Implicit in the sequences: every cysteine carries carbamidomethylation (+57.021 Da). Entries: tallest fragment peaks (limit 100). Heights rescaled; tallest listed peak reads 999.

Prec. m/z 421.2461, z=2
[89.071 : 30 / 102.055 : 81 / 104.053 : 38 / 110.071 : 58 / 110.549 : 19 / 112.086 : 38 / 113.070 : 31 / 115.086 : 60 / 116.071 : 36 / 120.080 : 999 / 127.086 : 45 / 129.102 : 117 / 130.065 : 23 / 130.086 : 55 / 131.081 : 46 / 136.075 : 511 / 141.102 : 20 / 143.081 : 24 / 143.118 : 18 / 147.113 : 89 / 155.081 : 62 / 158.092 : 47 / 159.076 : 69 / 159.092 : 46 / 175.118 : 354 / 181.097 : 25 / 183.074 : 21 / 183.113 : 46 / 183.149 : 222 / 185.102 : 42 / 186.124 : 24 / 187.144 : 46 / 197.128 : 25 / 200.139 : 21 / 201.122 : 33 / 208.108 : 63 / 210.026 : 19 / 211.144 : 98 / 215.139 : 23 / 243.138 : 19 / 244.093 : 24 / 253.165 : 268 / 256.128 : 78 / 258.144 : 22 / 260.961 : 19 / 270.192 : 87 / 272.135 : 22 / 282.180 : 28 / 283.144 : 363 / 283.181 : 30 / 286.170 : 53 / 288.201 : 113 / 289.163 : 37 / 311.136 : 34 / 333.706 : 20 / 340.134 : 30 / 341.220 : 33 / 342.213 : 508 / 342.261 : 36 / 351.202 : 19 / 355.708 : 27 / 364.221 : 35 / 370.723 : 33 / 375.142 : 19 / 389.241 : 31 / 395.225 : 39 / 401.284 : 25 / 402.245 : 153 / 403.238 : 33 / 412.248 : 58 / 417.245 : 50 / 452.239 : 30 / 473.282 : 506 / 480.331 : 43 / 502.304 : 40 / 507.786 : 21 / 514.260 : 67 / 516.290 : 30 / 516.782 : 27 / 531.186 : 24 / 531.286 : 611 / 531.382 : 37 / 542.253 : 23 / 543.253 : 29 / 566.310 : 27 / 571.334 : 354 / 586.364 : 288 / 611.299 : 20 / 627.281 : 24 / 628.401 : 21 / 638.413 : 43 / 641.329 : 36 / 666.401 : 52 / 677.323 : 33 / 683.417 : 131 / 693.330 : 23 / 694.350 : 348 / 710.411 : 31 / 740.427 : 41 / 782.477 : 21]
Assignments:
y1 175.118
y2 289.163
y3 402.245
y4 473.282
y5 586.364
y6 683.417
y6^2 342.213
y7^2 370.723
b2 159.076
b3 256.128
y1-NH3 158.092
y2-NH3 272.135
b4-H2O 351.202
a2 131.081
internal PLA 282.180
Imm-R-NH3 112.086
Suggested sequence: TGPLALNR [99%]
Mods: none
Error: -4.9 ppm
Bonds covered: 7 of 7
Neutral mass: 840.478 Da
Order not shown by the fragments: none

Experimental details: Sample source (organism): Cricetulus griseus. Experimental condition: strain: CHO-K1 (monoclonal antibody producing); material: cells; medium: SFM-II; treatment: 37 °C (no shift). The protein sample was treated with trypsin for digestion. Instrument used: Orbitrap Eclipse. Fragmentation used: HCD.